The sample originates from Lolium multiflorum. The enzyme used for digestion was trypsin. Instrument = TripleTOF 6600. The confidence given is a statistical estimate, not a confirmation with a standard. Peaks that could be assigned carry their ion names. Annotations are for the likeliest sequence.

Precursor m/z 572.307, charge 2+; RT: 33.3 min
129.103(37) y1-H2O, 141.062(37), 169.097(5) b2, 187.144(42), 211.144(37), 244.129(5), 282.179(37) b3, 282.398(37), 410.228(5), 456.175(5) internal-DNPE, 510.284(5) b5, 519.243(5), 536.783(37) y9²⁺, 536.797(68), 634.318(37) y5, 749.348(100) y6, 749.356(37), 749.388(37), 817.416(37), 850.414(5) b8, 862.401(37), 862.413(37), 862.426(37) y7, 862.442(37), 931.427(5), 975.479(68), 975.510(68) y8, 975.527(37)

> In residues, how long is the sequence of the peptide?
It has 10 residues.

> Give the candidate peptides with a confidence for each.
1. APLIDNPEFK [99%]

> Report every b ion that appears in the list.
b2, b3, b5 and b8.

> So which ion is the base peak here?
The ion observed at m/z 749.348 is y6. It represents the last 6 residues (DNPEFK), charge 1+.